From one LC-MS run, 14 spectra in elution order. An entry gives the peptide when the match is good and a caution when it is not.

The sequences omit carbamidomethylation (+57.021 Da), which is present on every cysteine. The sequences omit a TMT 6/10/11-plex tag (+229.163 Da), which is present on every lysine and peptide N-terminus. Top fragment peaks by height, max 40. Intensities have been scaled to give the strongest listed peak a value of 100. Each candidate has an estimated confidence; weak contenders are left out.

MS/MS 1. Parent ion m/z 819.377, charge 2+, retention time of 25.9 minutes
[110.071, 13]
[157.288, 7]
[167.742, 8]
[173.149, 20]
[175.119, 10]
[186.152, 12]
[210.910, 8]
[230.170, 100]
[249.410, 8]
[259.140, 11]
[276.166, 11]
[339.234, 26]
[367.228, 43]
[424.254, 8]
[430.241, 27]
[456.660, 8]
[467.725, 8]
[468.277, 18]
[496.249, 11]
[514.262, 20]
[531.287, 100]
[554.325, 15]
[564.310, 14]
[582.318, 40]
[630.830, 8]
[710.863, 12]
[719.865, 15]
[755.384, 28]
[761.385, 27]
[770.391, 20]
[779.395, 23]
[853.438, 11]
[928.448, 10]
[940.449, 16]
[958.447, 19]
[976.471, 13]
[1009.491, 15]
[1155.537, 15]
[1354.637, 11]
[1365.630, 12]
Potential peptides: {"HTNPSSSS[Phospho]PGTRT": 0.90}
Modified residues: phosphorylation on S8
Measured neutral mass: 1636.739 Da
Peak assignments:
110.07 H immonium
230.17 tag ion
259.14 y2-NH3
276.17 y2
339.23 a1
367.23 b1
468.28 b2
514.26 y5-NH3
531.29 y5
554.33 a3
564.31 b3-H2O
582.32 b3
710.86 b12-H3PO4^2
770.39 parent-H3PO4^2
853.44 b6
1009.49 b8-H3PO4

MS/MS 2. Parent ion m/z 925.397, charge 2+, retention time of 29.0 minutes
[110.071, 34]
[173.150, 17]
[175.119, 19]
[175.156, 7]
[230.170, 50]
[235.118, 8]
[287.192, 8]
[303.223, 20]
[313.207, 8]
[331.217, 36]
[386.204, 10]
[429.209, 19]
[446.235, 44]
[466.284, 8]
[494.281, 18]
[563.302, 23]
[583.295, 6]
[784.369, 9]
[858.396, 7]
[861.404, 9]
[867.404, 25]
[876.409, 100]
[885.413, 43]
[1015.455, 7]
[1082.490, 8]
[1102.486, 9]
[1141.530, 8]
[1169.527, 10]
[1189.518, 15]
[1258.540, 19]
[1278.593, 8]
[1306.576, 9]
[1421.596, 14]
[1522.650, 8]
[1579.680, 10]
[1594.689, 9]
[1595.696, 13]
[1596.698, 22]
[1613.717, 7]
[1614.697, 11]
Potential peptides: {"TYS[Phospho]SSGSSGGSHPSSR": 0.98}
Modified residues: phosphorylation on S3
Measured neutral mass: 1848.779 Da
Peak assignments:
110.07 H immonium
175.12 y1
230.17 tag ion
235.12 internal HP
303.22 a1
331.22 b1
429.21 y4-NH3
446.24 y4
466.28 a2
494.28 b2
563.30 b3-H3PO4
583.30 y5
784.37 y8
876.41 parent-H3PO4^2
1015.46 y11
1082.49 b10-H3PO4
1102.49 y12
1169.53 b11-H3PO4
1189.52 y13
1258.54 y14-H3PO4
1306.58 b12-H3PO4
1421.60 y15-H3PO4

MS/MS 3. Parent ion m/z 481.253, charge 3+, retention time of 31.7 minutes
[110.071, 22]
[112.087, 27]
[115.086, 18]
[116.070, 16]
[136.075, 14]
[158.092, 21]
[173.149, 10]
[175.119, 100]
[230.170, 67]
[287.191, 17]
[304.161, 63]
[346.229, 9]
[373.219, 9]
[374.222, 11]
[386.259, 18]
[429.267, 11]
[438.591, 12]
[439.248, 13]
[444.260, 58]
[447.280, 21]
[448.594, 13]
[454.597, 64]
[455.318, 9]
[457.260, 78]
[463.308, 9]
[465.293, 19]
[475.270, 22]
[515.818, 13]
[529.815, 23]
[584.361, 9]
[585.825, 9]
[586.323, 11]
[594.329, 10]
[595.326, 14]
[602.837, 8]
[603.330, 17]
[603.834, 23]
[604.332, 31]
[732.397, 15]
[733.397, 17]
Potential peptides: {"GST[Phospho]PKEER": 0.98}
Modified residues: phosphorylation on T3
Measured neutral mass: 1440.737 Da
Peak assignments:
112.09 R-NH3 immonium
158.09 y1-NH3
175.12 y1
230.17 tag ion
287.19 b1
304.16 y2
346.23 a2
374.22 b2
444.26 y5^2
448.59 parent-H3PO4^3
457.26 b3-H3PO4
584.36 internal PKE

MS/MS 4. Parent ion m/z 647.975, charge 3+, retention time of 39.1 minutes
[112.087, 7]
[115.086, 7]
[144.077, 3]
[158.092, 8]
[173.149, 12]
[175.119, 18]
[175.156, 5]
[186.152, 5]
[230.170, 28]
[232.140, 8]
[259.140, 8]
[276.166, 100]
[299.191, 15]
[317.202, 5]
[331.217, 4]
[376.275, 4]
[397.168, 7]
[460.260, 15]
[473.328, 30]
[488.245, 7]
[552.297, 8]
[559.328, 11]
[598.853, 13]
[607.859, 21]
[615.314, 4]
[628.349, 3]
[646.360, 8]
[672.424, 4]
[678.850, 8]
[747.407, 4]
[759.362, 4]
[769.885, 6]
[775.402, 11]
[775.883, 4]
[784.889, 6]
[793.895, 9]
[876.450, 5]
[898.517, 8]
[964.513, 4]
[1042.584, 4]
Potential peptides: {"TEVSETARPSS[Phospho]PDTR": 0.80, "TEVSETARPS[Phospho]SPDTR": 0.15}
The peaks do not settle the modification site.
Measured neutral mass: 1940.903 Da
Peak assignments (best match):
112.09 R-NH3 immonium
158.09 y1-NH3
175.12 y1
230.17 tag ion
259.14 y2-NH3
276.17 y2
331.22 b1
460.26 b2
488.25 y4
552.30 b8^2
559.33 b3
615.31 parent-H3PO4^3
628.35 b4-H2O
646.36 b4
678.85 b11-H3PO4^2
747.41 a5
775.40 b5
784.89 b13-H3PO4^2
876.45 b6

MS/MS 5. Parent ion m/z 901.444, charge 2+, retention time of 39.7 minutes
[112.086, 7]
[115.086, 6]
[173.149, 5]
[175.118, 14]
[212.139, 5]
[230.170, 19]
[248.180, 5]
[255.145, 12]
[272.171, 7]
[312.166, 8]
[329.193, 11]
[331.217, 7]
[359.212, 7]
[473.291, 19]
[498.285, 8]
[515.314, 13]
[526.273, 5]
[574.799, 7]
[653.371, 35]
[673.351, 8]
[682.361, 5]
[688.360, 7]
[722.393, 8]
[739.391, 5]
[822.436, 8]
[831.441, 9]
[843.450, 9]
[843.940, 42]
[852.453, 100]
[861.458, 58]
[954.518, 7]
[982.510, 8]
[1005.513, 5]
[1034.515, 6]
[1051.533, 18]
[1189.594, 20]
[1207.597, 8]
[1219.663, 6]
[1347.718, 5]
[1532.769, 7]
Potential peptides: {"ERPSGPES[Phospho]PVQGPR": 0.99}
Modified residues: phosphorylation on S8
Measured neutral mass: 1800.873 Da
Peak assignments:
112.09 R-NH3 immonium
175.12 y1
230.17 tag ion
255.15 y2-NH3
272.17 y2
312.17 y3-NH3
329.19 y3
331.22 a1
359.21 b1
498.29 b2-NH3
515.31 b2
526.27 b8-H3PO4^2
574.80 b9-H3PO4^2
653.37 y6
673.35 y13-H3PO4^2
688.36 b11-H3PO4^2
722.39 y7-H3PO4
739.39 b5-NH3
852.45 parent-H3PO4^2
954.52 a7
982.51 b7
1005.51 y10-H3PO4
1051.53 b8-H3PO4
1189.59 y12-H3PO4

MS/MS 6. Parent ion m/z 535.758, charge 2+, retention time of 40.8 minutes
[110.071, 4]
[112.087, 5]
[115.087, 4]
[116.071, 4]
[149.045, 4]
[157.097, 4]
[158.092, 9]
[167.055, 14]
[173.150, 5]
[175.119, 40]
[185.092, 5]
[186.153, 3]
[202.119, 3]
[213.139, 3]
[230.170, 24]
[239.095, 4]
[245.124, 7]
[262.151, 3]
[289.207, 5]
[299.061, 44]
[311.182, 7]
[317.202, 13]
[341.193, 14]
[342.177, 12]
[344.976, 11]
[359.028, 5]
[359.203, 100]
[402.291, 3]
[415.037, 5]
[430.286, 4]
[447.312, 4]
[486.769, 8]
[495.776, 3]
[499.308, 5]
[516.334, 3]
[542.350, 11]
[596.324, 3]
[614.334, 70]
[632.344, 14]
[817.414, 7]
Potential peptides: {"SLS[Phospho]DPSR": 0.99}
Modified residues: phosphorylation on S3
Measured neutral mass: 1069.501 Da
Peak assignments:
112.09 R-NH3 immonium
157.10 internal PS-CO
158.09 y1-NH3
175.12 y1
185.09 internal PS
230.17 tag ion
245.12 y2-NH3
262.15 y2
289.21 a1
317.20 b1
341.19 y3-H2O
342.18 y3-NH3
359.20 y3
402.29 a2
430.29 b2
486.77 parent-H3PO4^2
499.31 b3-H3PO4
614.33 b4-H3PO4

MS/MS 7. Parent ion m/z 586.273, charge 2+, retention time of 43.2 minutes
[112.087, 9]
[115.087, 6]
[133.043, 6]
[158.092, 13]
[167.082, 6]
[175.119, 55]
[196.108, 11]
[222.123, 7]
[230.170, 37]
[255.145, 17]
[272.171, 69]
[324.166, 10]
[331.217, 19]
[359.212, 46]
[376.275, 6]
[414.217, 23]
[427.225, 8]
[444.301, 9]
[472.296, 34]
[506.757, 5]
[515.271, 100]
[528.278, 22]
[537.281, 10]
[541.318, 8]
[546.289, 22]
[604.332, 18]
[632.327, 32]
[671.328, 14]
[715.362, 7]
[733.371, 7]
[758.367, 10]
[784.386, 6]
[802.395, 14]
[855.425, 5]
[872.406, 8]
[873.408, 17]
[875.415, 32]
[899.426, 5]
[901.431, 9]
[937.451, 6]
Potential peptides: {"ELCTS[Phospho]PR": 0.99}
Modified residues: phosphorylation on S5
Measured neutral mass: 1170.531 Da
Peak assignments:
112.09 R-NH3 immonium
133.04 C(cam) immonium
158.09 y1-NH3
175.12 y1
230.17 tag ion
255.15 y2-NH3
272.17 y2
331.22 a1
359.21 b1
444.30 a2
472.30 b2
537.28 parent-H3PO4^2
604.33 a3
632.33 b3
715.36 b4-H2O
733.37 b4
802.40 b5-H3PO4

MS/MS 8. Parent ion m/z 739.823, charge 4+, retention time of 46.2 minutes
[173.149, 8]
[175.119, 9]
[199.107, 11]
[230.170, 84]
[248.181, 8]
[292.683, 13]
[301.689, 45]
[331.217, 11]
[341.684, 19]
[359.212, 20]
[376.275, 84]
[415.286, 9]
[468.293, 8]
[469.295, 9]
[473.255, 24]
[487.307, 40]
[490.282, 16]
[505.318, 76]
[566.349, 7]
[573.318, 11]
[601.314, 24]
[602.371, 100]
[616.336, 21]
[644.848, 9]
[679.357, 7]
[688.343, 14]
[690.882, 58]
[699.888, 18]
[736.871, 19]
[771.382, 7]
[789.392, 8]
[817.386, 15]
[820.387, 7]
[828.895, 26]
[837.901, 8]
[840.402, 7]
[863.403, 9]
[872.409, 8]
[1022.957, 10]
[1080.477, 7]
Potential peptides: {"ENQSEGKGS[Phospho]DSDS[Phospho]EGDNPEK": 0.80, "ENQSEGKGS[Phospho]DS[Phospho]DSEGDNPEK": 0.15}
The peaks do not settle the modification site.
Measured neutral mass: 2955.263 Da
Peak assignments (best match):
230.17 tag ion
292.68 y3-H2O^2
301.69 y3^2
331.22 a1
359.21 b1
376.28 y1
415.29 internal GK
473.26 b2
487.31 y2-H2O
505.32 y2
573.32 a3
601.31 b3
602.37 y3
616.34 b7^2
644.85 b8^2
679.36 b9-H3PO4^2
688.34 b4
736.87 b10-H3PO4^2
789.39 a5
817.39 b5
837.90 b12-H3PO4^2

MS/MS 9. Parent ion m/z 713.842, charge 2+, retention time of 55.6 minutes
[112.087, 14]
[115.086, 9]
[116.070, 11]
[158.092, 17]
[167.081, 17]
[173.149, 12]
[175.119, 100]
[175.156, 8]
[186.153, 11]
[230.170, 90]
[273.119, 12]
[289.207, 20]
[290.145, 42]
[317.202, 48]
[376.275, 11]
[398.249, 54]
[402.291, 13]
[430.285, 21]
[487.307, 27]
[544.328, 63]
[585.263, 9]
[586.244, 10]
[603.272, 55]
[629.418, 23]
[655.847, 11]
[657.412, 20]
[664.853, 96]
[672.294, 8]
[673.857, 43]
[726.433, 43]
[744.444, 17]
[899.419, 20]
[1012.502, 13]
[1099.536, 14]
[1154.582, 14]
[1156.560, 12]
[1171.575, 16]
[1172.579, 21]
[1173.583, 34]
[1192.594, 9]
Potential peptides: {"SLGGIS[Phospho]PSEDR": 0.98}
Modified residues: phosphorylation on S6
Measured neutral mass: 1425.669 Da
Peak assignments:
112.09 R-NH3 immonium
158.09 y1-NH3
175.12 y1
230.17 tag ion
273.12 y2-NH3
289.21 a1
290.15 y2
317.20 b1
402.29 a2
430.29 b2
487.31 b3
544.33 b4
585.26 y5-H2O
586.24 y5-NH3
603.27 y5
629.42 a5
657.41 b5
664.85 parent-H3PO4^2
672.29 y6-H3PO4
726.43 b6-H3PO4
899.42 y9-H3PO4
1012.50 y10-H3PO4
1154.58 b10-H3PO4

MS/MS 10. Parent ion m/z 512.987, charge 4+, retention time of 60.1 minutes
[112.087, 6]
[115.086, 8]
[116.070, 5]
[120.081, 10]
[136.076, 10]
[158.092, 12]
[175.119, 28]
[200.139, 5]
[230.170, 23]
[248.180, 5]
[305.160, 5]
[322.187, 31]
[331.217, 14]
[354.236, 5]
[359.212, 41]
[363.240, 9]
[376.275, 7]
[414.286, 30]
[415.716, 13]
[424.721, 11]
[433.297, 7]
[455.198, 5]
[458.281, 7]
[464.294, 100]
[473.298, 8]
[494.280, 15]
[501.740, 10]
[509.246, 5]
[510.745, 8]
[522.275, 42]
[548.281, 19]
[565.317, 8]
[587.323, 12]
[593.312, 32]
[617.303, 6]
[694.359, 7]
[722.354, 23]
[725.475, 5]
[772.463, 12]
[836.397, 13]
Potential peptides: {"EYAENIGDGRS[Phospho]PEFR": 0.99}
Modified residues: phosphorylation on S11
Measured neutral mass: 2047.919 Da
Peak assignments:
112.09 R-NH3 immonium
120.08 F immonium
136.08 Y immonium
158.09 y1-NH3
175.12 y1
230.17 tag ion
305.16 y2-NH3
322.19 y2
331.22 a1
359.21 b1
415.72 y7-H3PO4^2
494.28 a2
501.74 y9-H3PO4^2
522.28 b2
548.28 y4
565.32 a3
593.31 b3
617.30 y5-H3PO4
694.36 a4
722.35 b4
836.40 b5

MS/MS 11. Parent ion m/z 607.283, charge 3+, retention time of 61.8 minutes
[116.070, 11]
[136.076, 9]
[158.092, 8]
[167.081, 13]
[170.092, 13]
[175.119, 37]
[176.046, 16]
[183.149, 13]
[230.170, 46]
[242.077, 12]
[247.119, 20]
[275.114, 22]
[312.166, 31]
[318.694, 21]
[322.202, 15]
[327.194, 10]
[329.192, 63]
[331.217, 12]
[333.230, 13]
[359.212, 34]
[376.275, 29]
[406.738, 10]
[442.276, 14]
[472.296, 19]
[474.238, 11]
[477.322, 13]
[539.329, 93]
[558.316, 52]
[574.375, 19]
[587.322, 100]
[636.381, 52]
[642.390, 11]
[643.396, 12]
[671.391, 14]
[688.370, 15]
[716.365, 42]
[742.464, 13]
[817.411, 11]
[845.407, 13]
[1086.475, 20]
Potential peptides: {"ELDEEGS[Phospho]DPPLPGR": 0.99}
Modified residues: phosphorylation on S7
Measured neutral mass: 1818.827 Da
Peak assignments:
158.09 y1-NH3
175.12 y1
230.17 tag ion
312.17 y3-NH3
318.69 y6^2
329.19 y3
331.22 a1
359.21 b1
442.28 y4
472.30 b2
539.33 y5
587.32 b3
636.38 y6
688.37 a4
716.37 b4
817.41 a5
845.41 b5
1086.48 b8-H3PO4

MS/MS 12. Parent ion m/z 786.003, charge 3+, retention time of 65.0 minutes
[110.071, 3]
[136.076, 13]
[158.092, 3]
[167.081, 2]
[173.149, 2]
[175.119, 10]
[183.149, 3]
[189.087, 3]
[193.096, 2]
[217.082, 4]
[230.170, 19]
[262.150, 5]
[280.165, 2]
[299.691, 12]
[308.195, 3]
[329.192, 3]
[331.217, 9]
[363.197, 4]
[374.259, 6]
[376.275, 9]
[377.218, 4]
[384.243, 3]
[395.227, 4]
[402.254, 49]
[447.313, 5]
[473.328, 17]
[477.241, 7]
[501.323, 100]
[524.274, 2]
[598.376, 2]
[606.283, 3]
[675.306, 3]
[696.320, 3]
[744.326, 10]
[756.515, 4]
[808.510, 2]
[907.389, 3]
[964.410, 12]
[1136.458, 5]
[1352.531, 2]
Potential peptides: {"TAVPPLS[Phospho]EGDGYSS[Phospho]ENTSR": 0.30, "TAVPPLSEGDGYS[Phospho]S[Phospho]ENTSR": 0.25, "TAVPPLSEGDGY[Phospho]SS[Phospho]ENTSR": 0.20, "TAVPPLS[Phospho]EGDGYS[Phospho]SENTSR": 0.10, "other": 0.15}
The peaks do not settle the modification site.
Measured neutral mass: 2354.987 Da
Peak assignments (best match):
136.08 Y immonium
158.09 y1-NH3
175.12 y1
189.09 internal TS
230.17 tag ion
262.15 y2
308.20 internal PPL
331.22 b1
363.20 y3
374.26 a2
384.24 b2-H2O
402.25 b2
473.33 a3
477.24 y4
501.32 b3
598.38 b4
606.28 y5
675.31 y6-H3PO4
808.51 b6
964.41 y18-H3PO4^2

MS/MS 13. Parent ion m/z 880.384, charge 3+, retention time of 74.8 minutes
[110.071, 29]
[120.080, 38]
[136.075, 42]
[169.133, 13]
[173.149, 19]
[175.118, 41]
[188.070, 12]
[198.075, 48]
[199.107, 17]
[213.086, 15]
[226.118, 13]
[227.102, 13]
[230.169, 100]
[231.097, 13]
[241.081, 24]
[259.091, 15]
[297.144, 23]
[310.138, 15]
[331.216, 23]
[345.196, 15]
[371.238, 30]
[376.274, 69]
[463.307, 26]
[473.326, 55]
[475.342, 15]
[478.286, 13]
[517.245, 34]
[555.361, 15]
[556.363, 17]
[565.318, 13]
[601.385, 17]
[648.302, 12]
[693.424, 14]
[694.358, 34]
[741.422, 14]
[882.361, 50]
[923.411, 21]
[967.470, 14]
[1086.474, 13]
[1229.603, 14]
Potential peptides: {"TFSECS[Phospho]YPETEEEGEALPVR": 0.95}
Modified residues: phosphorylation on S6
Measured neutral mass: 2638.130 Da
Peak assignments:
120.08 F immonium
136.08 Y immonium
175.12 y1
230.17 tag ion
331.22 b1
371.24 y3
478.29 b2
555.36 y5
565.32 b3
694.36 b4
741.42 y7
923.41 b6-H3PO4
1086.47 b7-H3PO4
1229.60 y11

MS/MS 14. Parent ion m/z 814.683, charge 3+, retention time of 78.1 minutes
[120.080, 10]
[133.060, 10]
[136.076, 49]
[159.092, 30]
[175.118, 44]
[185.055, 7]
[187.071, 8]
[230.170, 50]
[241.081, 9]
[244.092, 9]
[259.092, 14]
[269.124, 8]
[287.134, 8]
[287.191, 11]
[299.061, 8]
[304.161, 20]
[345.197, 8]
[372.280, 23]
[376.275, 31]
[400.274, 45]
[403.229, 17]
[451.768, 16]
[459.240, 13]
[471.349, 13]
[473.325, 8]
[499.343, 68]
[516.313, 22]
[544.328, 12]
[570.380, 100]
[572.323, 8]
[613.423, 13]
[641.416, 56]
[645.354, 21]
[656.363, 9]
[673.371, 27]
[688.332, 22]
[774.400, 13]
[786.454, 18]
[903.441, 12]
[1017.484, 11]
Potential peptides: {"GLVAAYS[Phospho]GDS[Phospho]DNEEELVER": 0.50, "GLVAAY[Phospho]SGDS[Phospho]DNEEELVER": 0.25, "GLVAAY[Phospho]S[Phospho]GDSDNEEELVER": 0.25}
The peaks do not settle the modification site.
Measured neutral mass: 2441.027 Da
Peak assignments (best match):
136.08 Y immonium
175.12 y1
230.17 tag ion
241.08 internal EE-H2O
244.09 internal NE
259.09 internal EE
287.13 y2-NH3
287.19 b1
304.16 y2
372.28 a2
400.27 b2
403.23 y3
471.35 a3
499.34 b3
516.31 y4
570.38 b4
613.42 a5
641.42 b5
645.35 y5
774.40 y6
903.44 y7
1017.48 y8

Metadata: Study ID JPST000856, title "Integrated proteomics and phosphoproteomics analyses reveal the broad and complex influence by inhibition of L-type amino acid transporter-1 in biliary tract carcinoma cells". Sample organism: Homo sapiens. Recorded for this sample: strain: KKU-055; material: biliary tract cancer cells; extract: IMAC phosphopeptide enrichment. The proteins were cleaved with trypsin. Acquisition was done on Q Exactive.